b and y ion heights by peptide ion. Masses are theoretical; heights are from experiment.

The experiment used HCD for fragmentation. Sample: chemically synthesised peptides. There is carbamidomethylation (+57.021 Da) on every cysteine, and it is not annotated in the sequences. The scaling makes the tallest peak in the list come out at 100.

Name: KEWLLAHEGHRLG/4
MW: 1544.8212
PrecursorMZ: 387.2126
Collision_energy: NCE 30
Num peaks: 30
189.1234 2 y2
222.6157 1 b3++
241.6453 3 y4++
258.1448 9 b2
269.1403 9 y7+++
270.1561 5 y5++
292.8193 7 y8+++
330.5140 6 y9+++
334.6774 3 y6++
345.2245 8 y3
368.2087 1 y10+++
401.2086 5 b10+++
403.2068 100 y7++
438.7254 93 y8++
444.2242 17 b3
453.2423 1 b11+++
473.2494 1 y12+++
482.2834 5 y4
495.2674 52 y9++
504.2691 1 b8++
539.3049 33 y5
551.8094 12 y10++
557.3082 21 b4
644.8491 1 y11++
668.3475 37 y6
670.3923 3 b5
741.4294 1 b6
805.4064 4 y7
876.4435 2 y8
989.5275 1 y9

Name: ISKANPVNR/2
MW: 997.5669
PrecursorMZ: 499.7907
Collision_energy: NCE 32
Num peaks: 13
175.1190 7 y1
201.1234 5 b2
289.1619 3 y2
329.2183 4 b3
388.2303 3 y3
399.7327 46 y7++
443.2487 59 y8++
485.2831 54 y4
514.2984 5 b5
599.3260 54 y5
670.3631 100 y6
798.4581 22 y7
885.4901 25 y8

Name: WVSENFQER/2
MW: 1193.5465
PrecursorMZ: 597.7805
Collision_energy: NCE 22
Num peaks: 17
175.1190 2 y1
286.1550 32 b2
304.1616 2 y2
373.1870 3 b3
432.2201 3 y3
455.2067 2 y7++
502.2296 1 b4
504.7409 1 y8++
579.2885 4 y4
616.2725 1 b5
693.3315 7 y5
763.3409 1 b6
822.3741 7 y6
891.3995 2 b7
909.4061 100 y7
1008.4745 8 y8
1020.4421 1 b8

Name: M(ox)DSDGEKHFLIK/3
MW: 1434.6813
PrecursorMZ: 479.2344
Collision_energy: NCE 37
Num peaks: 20
147.1128 100 y1
260.1969 49 y2
260.6783 2 y4++
263.0696 15 b2
329.2078 19 y5++
350.1017 2 b3
373.2809 20 y3
390.1474 5 b7++
393.2552 5 y6++
458.6769 5 b8++
486.2873 18 y8++
520.3494 32 y4
532.2111 2 b9++
543.8007 9 y9++
587.3168 8 y10++
644.8303 6 y11++
657.4083 29 y5
779.2876 7 b7
785.5032 7 y6
971.5673 3 y8

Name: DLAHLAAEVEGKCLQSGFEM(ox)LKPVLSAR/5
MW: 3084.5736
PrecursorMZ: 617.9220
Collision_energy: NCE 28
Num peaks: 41
175.1190 16 y1
219.1108 5 b4++
229.1183 23 b2
300.1554 4 b3
311.1714 7 b6++
321.7003 11 y6++
333.1881 8 y3
346.6899 4 b7++
385.7478 4 y7++
411.2112 9 b8++
437.2143 15 b4
446.2722 8 y4
460.7455 5 b9++
484.2623 4 y13+++
515.8075 11 y9++
550.2984 22 b5
580.3288 16 y10++
617.8250 83 b12++
621.3355 45 b6
642.3933 88 y6
653.8630 12 y11++
660.6850 6 y17+++
679.6922 38 y18+++
682.3738 35 y12++
692.3726 60 b7
697.8403 13 b13++
722.7064 63 y19+++
725.8898 82 y13++
754.3823 13 b14++
755.7292 41 y20+++
770.4883 13 y7
789.9191 21 y14++
818.4116 8 b15++
821.4152 100 b8
822.4224 51 y22+++
846.4611 15 y15++
883.5724 5 y8
918.4716 5 b25+++
920.4836 18 b9
926.4764 23 y16++
1049.5262 8 b10

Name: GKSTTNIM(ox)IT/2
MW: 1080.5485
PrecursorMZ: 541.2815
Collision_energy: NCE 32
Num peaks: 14
120.0655 48 y1
186.1237 42 b2
233.1496 44 y2
273.1557 4 b3
295.1506 5 b6++
351.6927 23 b7++
374.2034 10 b4
380.1850 16 y3
425.2104 19 b8++
475.2511 8 b5
589.2940 56 b6
702.3781 100 b7
849.4135 85 b8
962.4976 12 b9

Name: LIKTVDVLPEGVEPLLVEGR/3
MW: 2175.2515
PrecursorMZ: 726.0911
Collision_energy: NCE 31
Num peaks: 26
175.1190 13 y1
227.1754 17 b2
232.1404 7 y2
343.7134 3 y6++
361.1830 10 y3
392.2398 24 y7++
456.3181 3 b4
460.2514 21 y4
573.3355 19 y5
583.3450 3 b11++
647.8537 47 y12++
670.4134 7 b6
686.4196 8 y6
704.3958 5 y13++
769.4818 20 b7
783.4723 100 y7
811.4434 3 y15++
882.5659 26 b8
911.5015 6 y17++
912.5149 41 y8
975.5490 12 y18++
1011.5833 6 y9
1068.6047 18 y10
1165.6827 7 b11
1197.6473 9 y11
1294.7002 17 y12

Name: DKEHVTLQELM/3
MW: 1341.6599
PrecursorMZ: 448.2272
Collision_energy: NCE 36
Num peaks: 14
150.0583 100 y1
244.1292 2 b2
263.1424 18 y2
305.1532 2 b5++
355.6770 5 b6++
373.1718 2 b3
412.2191 13 b7++
476.2484 22 b8++
540.7697 12 b9++
609.2991 9 b5
710.3468 8 b6
823.4308 9 b7
951.4894 6 b8
1080.5320 5 b9

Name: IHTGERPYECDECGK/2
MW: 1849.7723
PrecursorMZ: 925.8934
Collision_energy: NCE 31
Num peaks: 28
147.1128 11 y1
204.1343 37 y2
251.1503 90 b2
352.1979 22 b3
364.1649 74 y3
493.2075 48 y4
538.2620 11 b5
608.2344 10 y5
679.7933 13 b11++
694.3631 28 b6
744.3146 21 b12++
768.2651 23 y6
800.8220 67 y13++
824.3300 24 b13++
852.8407 28 b14++
869.3514 100 y14++
897.3077 10 y7
954.4792 9 b8
1083.5217 27 b9
1157.4238 27 y9
1243.5525 8 b10
1313.5249 7 y10
1358.5793 70 b11
1442.5675 5 y11
1487.6219 39 b12
1499.5890 23 y12
1600.6366 60 y13
1704.6741 4 b14

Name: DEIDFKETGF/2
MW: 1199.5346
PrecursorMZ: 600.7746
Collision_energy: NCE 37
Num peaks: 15
166.0863 31 y1
223.1077 19 y2
245.0768 100 b2
324.1554 4 y3
358.1609 5 b3
453.1980 2 y4
473.1878 5 b4
581.2930 21 y5
620.2562 1 b5
728.3614 13 y6
843.3883 13 y7
877.3938 2 b7
956.4724 2 y8
978.4415 1 b8
1035.4629 1 b9